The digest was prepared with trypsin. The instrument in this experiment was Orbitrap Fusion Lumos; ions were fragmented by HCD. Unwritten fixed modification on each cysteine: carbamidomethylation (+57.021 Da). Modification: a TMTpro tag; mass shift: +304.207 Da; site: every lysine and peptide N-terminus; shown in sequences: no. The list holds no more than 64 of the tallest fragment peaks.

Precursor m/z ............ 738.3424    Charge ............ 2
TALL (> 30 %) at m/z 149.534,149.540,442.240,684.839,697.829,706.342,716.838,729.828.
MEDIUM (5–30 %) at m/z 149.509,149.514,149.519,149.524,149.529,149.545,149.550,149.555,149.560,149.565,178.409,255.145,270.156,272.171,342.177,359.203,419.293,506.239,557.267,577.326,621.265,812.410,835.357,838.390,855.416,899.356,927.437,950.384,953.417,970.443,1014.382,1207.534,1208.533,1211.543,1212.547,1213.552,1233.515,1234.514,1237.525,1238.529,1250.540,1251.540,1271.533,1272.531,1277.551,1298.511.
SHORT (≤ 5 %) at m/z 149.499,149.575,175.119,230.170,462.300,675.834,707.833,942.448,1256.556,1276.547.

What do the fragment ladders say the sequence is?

The precursor has m/z 738.3424 and charge 2+, which gives a neutral mass of 1474.670 Da.

y-ion series, C-terminus onward, starting at 19.018 (water plus a proton):
y1 175.119: +156.101 = R
y2 272.171: +97.052 = P
y3 359.203: +87.032 = S
y4 506.239: +147.036 = M(+15.99)
y5 621.265: +115.026 = D
y7 899.356: +278.091 = tentatively D + Y, or F + M, or M + M(+15.99), order unknown
y8 1014.382: +115.026 = D
MH+ - last y ion: 461.30 = R(+0.98) with the terminal +304.21

b ladder, read from the N-terminal end, beginning with a proton (1.007):
b1 462.300: +461.293 = R(+0.98) with the terminal +304.21
b2 577.326: +115.026 = D
b4 855.416: +278.090 = tentatively D + Y, or F + M, or M + M(+15.99), order unknown
b5 970.443: +115.027 = D

From these steps alone: R[+0.9840]D<278.090>DM[+15.9949]SPR.

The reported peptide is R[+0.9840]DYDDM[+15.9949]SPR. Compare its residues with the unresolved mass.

Gap 278.090 -> YD (278.090)
Whole peptide: calculated 1474.668 Da, measured 1474.670.

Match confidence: 90%
Ions assigned: 706.342: prec-CH4SO²⁺, 442.240: y4-CH4SO, 729.828: prec-NH3²⁺, 557.267: y5-CH4SO, 506.239: y4, 835.357: y7-CH4SO, 255.145: y2-NH3, 950.384: y8-CH4SO, 621.265: y5, 272.171: y2, 970.443: b5, 577.326: b2, 953.417: b5-NH3, 899.356: y7, 1014.382: y8, 855.416: b4, 342.177: y3-NH3, 359.203: y3, 838.390: b4-NH3, 462.300: b1, 942.448: a5, 175.119: y1